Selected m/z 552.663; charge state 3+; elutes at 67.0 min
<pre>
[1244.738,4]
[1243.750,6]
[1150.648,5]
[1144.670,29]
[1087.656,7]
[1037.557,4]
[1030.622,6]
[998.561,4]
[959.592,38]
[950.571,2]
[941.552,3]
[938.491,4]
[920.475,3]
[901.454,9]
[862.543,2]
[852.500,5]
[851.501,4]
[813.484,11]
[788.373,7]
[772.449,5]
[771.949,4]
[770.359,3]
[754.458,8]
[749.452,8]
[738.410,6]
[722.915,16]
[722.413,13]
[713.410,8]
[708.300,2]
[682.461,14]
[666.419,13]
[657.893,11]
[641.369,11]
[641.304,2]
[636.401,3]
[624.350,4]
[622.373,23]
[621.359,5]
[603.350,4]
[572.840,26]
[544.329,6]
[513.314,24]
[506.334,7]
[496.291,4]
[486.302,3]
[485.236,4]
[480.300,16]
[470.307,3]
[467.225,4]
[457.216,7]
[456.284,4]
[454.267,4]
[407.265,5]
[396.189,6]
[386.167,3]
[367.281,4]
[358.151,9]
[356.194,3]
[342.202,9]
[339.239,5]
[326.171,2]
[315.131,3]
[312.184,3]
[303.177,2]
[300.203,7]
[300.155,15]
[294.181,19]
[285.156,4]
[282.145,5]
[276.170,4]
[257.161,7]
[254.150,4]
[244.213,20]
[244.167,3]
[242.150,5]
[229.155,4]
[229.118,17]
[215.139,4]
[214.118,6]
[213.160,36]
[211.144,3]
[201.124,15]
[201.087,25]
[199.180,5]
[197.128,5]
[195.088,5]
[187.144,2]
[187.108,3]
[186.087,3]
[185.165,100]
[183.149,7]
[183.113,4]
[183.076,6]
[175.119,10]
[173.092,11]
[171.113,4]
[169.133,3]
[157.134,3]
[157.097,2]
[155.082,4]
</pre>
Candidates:
1) IVEAVGGAPIKDVLFK [99%]
Mods: none; Calculated monoisotopic mass: 1654.9658 Da; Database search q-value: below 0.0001
Annotation:
mz,ion
185.165,a2
959.592,y8
213.160,b2
1144.670,y11
572.840,y11++
201.087,internal-EA
622.373,y12++
294.181,y2
229.118,internal-VE
722.915,y14++ isotope
480.300,y8++
300.155,internal-VEA
201.124,internal-VE-CO
666.419,internal-PIKDVL
722.413,y14++
657.893,y13++
173.092,internal-EA-CO
342.202,b3
749.452,y6
713.410,y14-H2O++
1087.656,y10
183.149,internal-PI-CO
506.334,y4
183.076,internal-EA-H2O
214.118,internal-VGG
1030.622,y9
1243.750,y12
544.329,y10++
407.265,y3
772.449,y15++ isotope
282.145,internal-VEA-H2O
339.239,internal-PIK
1150.648,b12
621.359,y5
456.284,internal-IKDV
603.350,y5-H2O
171.113,internal-AV
771.949,y15++
454.267,internal-PIKD
285.156,internal-AVGG
276.170,y2-H2O
211.144,internal-PI
186.087,internal-GGA
157.097,internal-VG
862.543,y7

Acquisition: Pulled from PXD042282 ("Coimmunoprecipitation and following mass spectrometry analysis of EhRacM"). The sample comes from Entamoeba histolytica HM-1:IMSS. Sample details: strain: HM-1:IMSS; material: trophozoites; genotype: empty vector (pEhEx-HA mock); treatment: DSP crosslinking; medium: BIS medium; extract: anti-HA co-immunoprecipitation eluate. Enzyme: trypsin. MS instrument: Orbitrap Fusion Lumos.